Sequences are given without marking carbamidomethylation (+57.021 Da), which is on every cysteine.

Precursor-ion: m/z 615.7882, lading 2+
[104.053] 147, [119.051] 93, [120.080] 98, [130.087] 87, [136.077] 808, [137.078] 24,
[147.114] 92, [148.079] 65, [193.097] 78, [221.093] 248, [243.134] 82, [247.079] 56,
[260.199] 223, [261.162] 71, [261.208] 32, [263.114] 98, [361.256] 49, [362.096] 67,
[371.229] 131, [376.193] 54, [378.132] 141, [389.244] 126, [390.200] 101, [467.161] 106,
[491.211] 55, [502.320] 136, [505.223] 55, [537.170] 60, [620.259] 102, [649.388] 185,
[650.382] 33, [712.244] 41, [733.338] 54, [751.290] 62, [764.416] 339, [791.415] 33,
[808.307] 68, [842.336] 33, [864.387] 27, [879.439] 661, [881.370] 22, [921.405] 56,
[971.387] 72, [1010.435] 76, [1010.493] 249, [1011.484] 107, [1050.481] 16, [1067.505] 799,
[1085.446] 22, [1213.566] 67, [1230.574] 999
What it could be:
1. YGMDDFLEIK (prob. 0.99)
Mods: none
Theoretical neutral mass: 1229.5638 Da
Precursor mass error: -1.6 ppm
Share of listed intensity explained: 80%
Backbone bonds with an ion: 9 of 9
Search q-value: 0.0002
Precursor neutral mass: 1229.562 Da
Residues whose order the peaks leave open: none
Assigned peaks: 1230.574 precursor; 136.077 Y immonium; 1067.505 y9; 879.439 y7; 764.416 y6; 1010.493 y8; 221.093 b2; 260.199 y2; 649.388 y5; 104.053 M immonium; 378.132 int DDF; 502.320 y4; 371.229 y3-H2O; 389.244 y3; 467.161 b4; 120.080 F immonium; 147.114 y1; 130.087 y1-NH3; 243.134 int LE; 193.097 a2; 971.387 b8; 261.162 int FL; 491.211 int DDFL; 842.336 b7; 1050.481 y9-NH3

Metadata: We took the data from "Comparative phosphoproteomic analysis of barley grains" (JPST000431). The sample: organism: Hordeum vulgare; material: seed embryo; extract: phosphopeptide enrichment (HAMMOC). Protein digestion was performed with trypsin. Note that the instrument was TripleTOF 5600.